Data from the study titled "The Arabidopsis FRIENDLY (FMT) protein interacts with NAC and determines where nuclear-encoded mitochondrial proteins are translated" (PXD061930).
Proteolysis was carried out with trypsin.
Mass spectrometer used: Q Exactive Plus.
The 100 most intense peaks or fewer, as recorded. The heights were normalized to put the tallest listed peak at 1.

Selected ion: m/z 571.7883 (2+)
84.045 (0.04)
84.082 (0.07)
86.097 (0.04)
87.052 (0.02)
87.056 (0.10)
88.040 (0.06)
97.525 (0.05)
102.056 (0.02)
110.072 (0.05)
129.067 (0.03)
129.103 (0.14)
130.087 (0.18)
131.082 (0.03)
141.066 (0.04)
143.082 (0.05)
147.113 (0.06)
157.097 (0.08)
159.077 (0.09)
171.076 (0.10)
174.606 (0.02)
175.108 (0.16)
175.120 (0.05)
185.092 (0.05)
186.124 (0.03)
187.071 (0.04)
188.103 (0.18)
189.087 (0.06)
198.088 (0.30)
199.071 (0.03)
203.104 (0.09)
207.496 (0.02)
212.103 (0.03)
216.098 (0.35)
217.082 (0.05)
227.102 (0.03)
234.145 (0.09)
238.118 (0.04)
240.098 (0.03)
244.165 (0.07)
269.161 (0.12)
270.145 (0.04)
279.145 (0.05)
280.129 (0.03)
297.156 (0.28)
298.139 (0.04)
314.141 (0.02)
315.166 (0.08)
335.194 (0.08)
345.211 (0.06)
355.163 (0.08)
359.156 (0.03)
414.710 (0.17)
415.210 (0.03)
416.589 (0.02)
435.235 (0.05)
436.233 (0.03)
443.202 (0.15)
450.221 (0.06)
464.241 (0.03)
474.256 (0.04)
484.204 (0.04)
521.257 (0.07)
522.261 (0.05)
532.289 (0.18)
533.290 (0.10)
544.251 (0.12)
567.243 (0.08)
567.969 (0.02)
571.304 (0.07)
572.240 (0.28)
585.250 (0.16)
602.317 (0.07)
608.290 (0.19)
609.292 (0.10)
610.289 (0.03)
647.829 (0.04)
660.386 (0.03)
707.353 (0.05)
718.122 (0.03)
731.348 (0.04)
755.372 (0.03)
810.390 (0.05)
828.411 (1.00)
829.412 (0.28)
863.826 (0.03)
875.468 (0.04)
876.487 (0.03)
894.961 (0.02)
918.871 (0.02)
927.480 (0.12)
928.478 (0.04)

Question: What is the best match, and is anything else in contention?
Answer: NTVPEQETPK (high, 99%)

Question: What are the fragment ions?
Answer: 147.113 y1, 244.165 y2, 345.211 y3, 474.256 y4, 602.317 y5, 731.348 y6, 828.411 y7, 414.710 y7(2+), 927.480 y8, 464.241 y8(2+), 216.098 b2, 315.166 b3, 129.103 y1-H2O, 130.087 y1-NH3, 810.390 y7-H2O, 198.088 b2-H2O, 199.071 b2-NH3, 297.156 b3-H2O, 298.139 b3-NH3, 87.056 a1, 188.103 a2, 227.102 int. PE, 355.163 int. PEQ, 359.156 int. QET, 484.204 int. PEQE, 585.250 int. PEQET, 84.045 E-H2O immonium, 84.082 K-NH3 immonium, 102.056 E immonium, 415.210 y7(2+)+i, 829.412 y7+i, 928.478 y8+i
Likely co-fragmented peptide: TTSETTSQSQKPPYR (3+, m/z 570.95): 175.120 y1, 203.104 b2, 435.235 y3, 532.289 y4, 660.386 y5, 875.468 y7